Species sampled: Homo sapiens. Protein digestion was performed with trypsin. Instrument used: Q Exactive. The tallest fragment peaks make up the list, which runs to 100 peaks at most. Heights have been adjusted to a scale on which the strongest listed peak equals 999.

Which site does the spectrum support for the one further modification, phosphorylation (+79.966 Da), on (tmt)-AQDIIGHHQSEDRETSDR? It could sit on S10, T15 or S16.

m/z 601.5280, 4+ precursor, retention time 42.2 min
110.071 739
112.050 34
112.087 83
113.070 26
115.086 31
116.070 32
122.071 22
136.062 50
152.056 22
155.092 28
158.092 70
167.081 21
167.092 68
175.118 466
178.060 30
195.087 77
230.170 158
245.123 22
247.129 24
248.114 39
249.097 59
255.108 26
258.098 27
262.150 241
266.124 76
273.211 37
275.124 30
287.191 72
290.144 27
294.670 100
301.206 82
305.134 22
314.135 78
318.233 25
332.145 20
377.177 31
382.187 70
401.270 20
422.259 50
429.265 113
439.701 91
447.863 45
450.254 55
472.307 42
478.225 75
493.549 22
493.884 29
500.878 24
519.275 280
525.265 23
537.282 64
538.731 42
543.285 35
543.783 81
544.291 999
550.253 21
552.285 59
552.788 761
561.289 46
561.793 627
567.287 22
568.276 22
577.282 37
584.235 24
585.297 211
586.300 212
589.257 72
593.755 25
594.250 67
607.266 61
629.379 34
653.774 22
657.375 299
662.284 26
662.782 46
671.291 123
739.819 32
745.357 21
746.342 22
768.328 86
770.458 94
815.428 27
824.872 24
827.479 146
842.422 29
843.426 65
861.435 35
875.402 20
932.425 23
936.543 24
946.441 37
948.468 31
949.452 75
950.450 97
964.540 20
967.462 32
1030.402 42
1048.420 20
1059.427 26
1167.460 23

Modified at S10: (tmt)-AQDIIGHHQS(ph)EDRETSDR. Placement on S10 fits y6 2+ at 382.187, y7 2+ at 439.701 and y4 at 478.225; placement on T15 does not. Evidence: y6 2+ at 382.187, y7 2+ at 439.701 and y4 at 478.225. Fits S10. Does not fit S16.

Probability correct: 0.99
Ion assignments:
175.118  y1
290.144  y2
377.177  y3
478.225  y4
607.266  y5
382.187  y6 2+
439.701  y7 2+
301.206  b1
429.265  b2
544.291  b3
657.375  b4
770.458  b5
827.479  b6
964.540  b7
158.092  y1-NH3
589.257  y5-H2O
745.357  y6-H2O
746.342  y6-NH3
538.731  y9-H3PO4 2+
671.291  y11-H3PO4 2+
739.819  y12-H3PO4 2+
768.328  y13-H3PO4 2+
824.872  y14-H3PO4 2+
273.211  a1
401.270  a2
629.379  a4
936.543  a7
167.092  int(GH-CO)
195.087  int(GH)
247.129  int(HH-CO)
266.124  int(HQ)
275.124  int(HH)
332.145  int(GHH)
110.071  immonium H
112.087  immonium R-NH3
230.170  whole tag